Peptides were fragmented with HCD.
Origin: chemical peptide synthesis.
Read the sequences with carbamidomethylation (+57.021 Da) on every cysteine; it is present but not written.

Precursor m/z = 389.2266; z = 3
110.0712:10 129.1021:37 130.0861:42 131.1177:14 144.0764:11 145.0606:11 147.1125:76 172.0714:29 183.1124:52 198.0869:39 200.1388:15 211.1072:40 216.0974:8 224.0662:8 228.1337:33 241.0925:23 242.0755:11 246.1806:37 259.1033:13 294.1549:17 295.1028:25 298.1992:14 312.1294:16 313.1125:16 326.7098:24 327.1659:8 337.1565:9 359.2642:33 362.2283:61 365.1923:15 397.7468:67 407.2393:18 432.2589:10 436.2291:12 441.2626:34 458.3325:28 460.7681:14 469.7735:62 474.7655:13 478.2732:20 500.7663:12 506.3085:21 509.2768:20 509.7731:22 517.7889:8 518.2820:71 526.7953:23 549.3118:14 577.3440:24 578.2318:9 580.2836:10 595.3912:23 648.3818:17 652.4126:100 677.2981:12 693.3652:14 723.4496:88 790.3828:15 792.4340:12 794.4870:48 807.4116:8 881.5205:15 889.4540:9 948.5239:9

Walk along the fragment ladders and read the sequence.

Precursor: m/z 389.2266; charge: 3+; neutral mass: 1164.658 Da.

Stepping through the y ions from the C-terminus, beginning from water plus a proton (19.018):
y1 147.1125: +128.0947 = K
y2 246.1806: +99.0681 = V
y3 359.2642: +113.0836 = L/I
y4 458.3325: +99.0683 = V
y5 595.3912: +137.0587 = H
y6 652.4126: +57.0214 = G
y7 723.4496: +71.0370 = A
y8 794.4870: +71.0374 = A
y9 881.5205: +87.0335 = S
Subtract the last y ion from the whole peptide (MH+): 284.14 = a mass that would fit F + H, or Q + R

Reading the b ions from the N-terminus, with a proton (1.007) as the start:
b2 228.1337: +227.1264 = a mass that would fit A + R, or L/I + N, or Q + V
b? 807.4116: +579.2779 = an open gap
Whole peptide (MH+, less water) minus the last b ion: 340.24 = an open gap

Joining the ladders at b 228.1337 and y 881.5205: 57.02 = G

These steps get as far as <227.1264>GSAAGHVLVK, leaving the gaps open. Read L as L or I.

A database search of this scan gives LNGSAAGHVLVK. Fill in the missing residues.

LN accounts for the 227.1264 gap (calc. 227.127).
Whole peptide: calculated 1164.662 Da, measured 1164.658.

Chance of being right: 0.99
Peak identities: 652.41 -> y6, 723.45 -> y7, 147.11 -> y1, 518.28 -> y11-NH3++, 397.75 -> y8++, 469.77 -> y10++, 362.23 -> y7++, 794.49 -> y8, 130.09 -> y1-NH3, 211.11 -> b2-NH3, 198.09 -> int. GSA-H2O, 129.10 -> y1-H2O, 246.18 -> y2, 441.26 -> y9++, 228.13 -> b2, 359.26 -> y3, 172.07 -> int. NG, 458.33 -> y4, 326.71 -> y6++, 241.09 -> int. NGS-H2O, 526.80 -> y11++, 595.39 -> y5, 407.24 -> int. GHVL, 294.15 -> int. GHV, 881.52 -> y9, 790.38 -> b9-NH3, 365.19 -> int. AGHV, 200.14 -> a2, 460.77 -> y10-H2O++, 298.20 -> y5++, 259.10 -> int. NGS, 145.06 -> int. GS, 144.08 -> int. NG-CO, 110.07 -> H immonium, 432.26 -> y9-H2O++, 807.41 -> b9, 517.79 -> y11-H2O++, 216.10 -> int. GSA